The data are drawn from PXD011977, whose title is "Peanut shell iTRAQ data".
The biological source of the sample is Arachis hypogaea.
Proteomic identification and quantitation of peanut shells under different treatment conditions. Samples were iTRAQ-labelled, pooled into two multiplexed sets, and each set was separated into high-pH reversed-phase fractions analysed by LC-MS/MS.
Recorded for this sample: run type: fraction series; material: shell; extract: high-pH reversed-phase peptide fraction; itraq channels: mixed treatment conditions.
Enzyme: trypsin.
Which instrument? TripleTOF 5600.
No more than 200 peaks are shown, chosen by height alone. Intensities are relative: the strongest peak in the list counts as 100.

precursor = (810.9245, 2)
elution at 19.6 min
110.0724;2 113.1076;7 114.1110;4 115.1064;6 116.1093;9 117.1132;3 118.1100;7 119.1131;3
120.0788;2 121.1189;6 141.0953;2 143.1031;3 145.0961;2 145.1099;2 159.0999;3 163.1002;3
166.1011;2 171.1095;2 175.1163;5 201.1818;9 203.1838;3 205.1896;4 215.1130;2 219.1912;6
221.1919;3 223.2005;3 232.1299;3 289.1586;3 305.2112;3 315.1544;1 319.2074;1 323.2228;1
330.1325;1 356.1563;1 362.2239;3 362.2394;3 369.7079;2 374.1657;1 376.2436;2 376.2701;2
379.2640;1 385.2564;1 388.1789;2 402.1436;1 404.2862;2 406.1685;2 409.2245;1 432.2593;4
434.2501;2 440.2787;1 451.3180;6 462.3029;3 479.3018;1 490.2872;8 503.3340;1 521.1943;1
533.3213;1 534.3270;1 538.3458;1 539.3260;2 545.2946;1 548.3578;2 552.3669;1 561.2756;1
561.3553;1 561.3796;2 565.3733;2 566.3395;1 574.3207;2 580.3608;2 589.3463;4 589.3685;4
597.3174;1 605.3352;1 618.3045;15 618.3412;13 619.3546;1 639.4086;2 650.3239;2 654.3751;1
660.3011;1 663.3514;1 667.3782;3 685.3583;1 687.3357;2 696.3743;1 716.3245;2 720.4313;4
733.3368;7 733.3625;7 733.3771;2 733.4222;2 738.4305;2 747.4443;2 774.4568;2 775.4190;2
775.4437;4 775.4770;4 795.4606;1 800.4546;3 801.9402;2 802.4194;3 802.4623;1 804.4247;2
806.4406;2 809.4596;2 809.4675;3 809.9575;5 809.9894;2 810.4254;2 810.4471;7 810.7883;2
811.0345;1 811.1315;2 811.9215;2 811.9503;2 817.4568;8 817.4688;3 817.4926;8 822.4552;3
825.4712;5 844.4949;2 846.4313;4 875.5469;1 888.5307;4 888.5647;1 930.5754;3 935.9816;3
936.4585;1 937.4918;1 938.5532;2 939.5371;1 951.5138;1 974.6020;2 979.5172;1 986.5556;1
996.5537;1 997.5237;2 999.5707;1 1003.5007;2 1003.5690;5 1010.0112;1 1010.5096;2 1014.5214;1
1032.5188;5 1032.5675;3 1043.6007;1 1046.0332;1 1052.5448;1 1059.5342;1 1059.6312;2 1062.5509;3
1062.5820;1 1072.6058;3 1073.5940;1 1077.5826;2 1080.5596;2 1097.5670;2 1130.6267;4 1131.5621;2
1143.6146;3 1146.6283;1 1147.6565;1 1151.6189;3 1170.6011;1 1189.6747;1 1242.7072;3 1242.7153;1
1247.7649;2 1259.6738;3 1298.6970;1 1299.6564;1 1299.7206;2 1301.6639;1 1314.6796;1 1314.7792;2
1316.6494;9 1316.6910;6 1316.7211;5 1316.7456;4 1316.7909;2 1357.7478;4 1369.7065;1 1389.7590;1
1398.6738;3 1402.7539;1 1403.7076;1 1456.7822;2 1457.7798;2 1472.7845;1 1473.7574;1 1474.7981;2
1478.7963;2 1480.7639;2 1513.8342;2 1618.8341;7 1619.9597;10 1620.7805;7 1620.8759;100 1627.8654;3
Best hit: (itraq8)-GQVWLN(deam)GQ(deam)SLGR
Chance of being right: 0.40
Competing matches: (itraq8)-GQVWIN(deam)GQ(deam)SIGR (0.40)
Mass alone cannot separate the I and L versions.
Explained peaks for the first candidate: 1620.8759: precursor, 116.1093: reporter ion, 490.2872: b2, 733.3368: y7, 113.1076: reporter ion, 118.1100: reporter ion, 115.1064: reporter ion, 121.1189: reporter ion, 175.1163: y1, 1003.5690: b6, 1032.5188: y9, 888.5307: b5, 114.1110: reporter ion, 432.2593: y4, 846.4313: y8, 589.3685: b3, 775.4437: b4, 119.1131: reporter ion, 117.1132: reporter ion, 462.3029: a2, 802.4194: precursor-NH3 2+, 362.2394: b1, 1131.5621: y10, 561.3796: a3, 215.1130: y2-NH3, 801.9402: precursor-H2O 2+, 747.4443: a4, 716.3245: y7-NH3, 1014.5214: y9-H2O, 1389.7590: b10